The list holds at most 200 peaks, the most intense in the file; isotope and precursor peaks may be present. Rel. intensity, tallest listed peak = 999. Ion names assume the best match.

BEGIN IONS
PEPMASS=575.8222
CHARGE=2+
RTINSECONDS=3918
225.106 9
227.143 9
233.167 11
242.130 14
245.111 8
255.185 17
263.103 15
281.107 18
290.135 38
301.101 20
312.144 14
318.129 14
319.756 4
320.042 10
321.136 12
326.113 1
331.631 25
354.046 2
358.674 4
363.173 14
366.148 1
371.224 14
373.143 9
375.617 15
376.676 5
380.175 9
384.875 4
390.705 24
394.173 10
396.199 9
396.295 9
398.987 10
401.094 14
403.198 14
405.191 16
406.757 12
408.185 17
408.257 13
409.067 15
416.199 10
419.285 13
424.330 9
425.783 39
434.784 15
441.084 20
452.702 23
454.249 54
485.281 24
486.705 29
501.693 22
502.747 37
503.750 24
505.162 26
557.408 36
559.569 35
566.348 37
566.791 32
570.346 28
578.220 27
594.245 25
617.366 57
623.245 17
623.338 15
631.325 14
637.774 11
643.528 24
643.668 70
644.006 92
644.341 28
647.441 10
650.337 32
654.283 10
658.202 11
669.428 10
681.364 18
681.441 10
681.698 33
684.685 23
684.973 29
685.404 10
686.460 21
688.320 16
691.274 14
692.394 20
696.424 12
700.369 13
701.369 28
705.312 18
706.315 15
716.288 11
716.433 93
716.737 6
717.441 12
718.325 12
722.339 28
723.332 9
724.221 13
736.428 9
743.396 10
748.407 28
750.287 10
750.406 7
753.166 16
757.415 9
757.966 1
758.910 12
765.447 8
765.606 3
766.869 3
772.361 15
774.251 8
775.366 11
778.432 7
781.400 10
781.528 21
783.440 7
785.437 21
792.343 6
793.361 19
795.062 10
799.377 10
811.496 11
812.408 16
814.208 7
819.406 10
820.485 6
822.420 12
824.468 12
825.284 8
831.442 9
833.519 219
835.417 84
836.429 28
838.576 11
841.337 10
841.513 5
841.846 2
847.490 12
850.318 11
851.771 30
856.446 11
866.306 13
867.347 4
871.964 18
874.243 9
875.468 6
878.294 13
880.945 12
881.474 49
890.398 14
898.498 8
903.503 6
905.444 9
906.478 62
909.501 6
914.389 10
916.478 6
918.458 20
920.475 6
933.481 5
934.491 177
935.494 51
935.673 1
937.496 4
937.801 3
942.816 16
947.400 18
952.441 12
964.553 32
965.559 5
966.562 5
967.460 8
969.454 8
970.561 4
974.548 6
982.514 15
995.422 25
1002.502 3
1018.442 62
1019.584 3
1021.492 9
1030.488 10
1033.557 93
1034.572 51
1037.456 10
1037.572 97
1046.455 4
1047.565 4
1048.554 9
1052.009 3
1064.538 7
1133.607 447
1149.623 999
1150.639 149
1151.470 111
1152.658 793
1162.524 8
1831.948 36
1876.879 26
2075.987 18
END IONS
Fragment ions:
557.41: y5
686.46: y6
833.52: y7
964.55: y8
318.13: b2
594.25: b4
722.34: b5
835.42: b6
934.49: b7
1033.56: b8
669.43: y6-17
408.26: y7-18(2+)
705.31: b5-17
916.48: b7-18
290.14: a2
1150.64: precursor
706.32: b5-17 isotope
723.33: b5 isotope
836.43: b6 isotope
935.49: b7 isotope
965.56: y8 isotope
966.56: y8 2nd isotope
1034.57: b8 isotope
Leading candidate: WMFEKLVVV
Estimated confidence: very strong, 99%
Other possibilities: nothing close
PTMs: none | Error: +3.7 ppm | Bond coverage: 8 of 8 | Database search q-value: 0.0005 | Source protein: Vacuole membrane protein 1 (VMP1, Q96GC9) | Position in protein: 366-374 | Protein's organism: Homo sapiens | Neutral mass: 1149.630 Da | Order not shown by the fragments: none

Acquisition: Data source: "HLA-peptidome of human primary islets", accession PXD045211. In terms of species, the sample is from Homo sapiens. Conditions of this sample: material: pancreatic islets; clinical group: non-diabetic donor; treatment: none (untreated); extract: HLA class I-bound peptides (W6/32 immunoprecipitation). These are peptides measured without any protease digest. Instrument for these spectra: timsTOF SCP.